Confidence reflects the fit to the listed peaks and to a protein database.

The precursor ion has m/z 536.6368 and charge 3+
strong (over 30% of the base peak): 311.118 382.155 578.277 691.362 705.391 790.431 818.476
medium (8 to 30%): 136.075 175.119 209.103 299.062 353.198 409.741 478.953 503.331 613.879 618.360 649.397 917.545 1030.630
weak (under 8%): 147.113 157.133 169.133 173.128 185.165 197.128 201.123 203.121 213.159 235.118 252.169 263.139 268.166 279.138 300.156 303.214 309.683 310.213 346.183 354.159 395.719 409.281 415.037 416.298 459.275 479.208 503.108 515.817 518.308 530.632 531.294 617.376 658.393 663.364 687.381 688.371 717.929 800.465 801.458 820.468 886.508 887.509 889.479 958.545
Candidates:
- (ac)-MHAPVLVLSDSLKR 0.99
Chemical formula: C71H122N20O20S
Theoretical neutral mass: 1606.8865 Da
Explained intensity: 86%
Cleavages seen: 13 of 13
Neutral mass: 1606.889 Da
Order not fixed by the main ion series: none
Peak identities: internal PV-CO (169.133) | internal LS-CO (173.128) | y1 (175.119) | internal VL-CO (185.165) | internal PV (197.128) | internal LS (201.123) | internal HA (209.103) | internal VL (213.159) | y4^2+ (252.169) | internal APV (268.166) | y2 (303.214) | y5^2+ (309.683) | internal PVL (310.213) | b2 (311.118) | b6^2+ (346.183) | y6^2+ (353.198) | a3 (354.159) | b3 (382.155) | b7^2+ (395.719) | internal PVLV (409.281) | y7^2+ (409.741) | y3 (416.298) | y8^2+ (459.275) | y13^3+ (478.953) | b4 (479.208) | y4 (503.331) | y9^2+ (515.817) | p-H2O^3+ (530.632) | b5 (578.277) | y11^2+ (613.879) | y5 (618.360) | y12^2+ (649.397) | a6 (663.364) | y6-H2O (687.381) | y6-NH3 (688.371) | b6 (691.362) | y6 (705.391) | y13^2+ (717.929) | b7 (790.431) | y7-H2O (800.465) | y7 (818.476) | y8 (917.545) | y9 (1030.630)

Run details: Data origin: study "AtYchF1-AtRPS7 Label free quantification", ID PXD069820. The sample is from Arabidopsis thaliana. Total protein from 11-day-old whole seedlings, chloroform-methanol precipitation, urea lysis, DTT/iodoacetamide, overnight tryptic digestion, C18 desalting; label-free LC-MS/MS on an Orbitrap Fusion Lumos. The sample: material: whole seedlings; time: 11 days old. Peptides were produced with trypsin as the protease. Acquisition details: instrument Orbitrap Fusion Lumos, fragmentation HCD.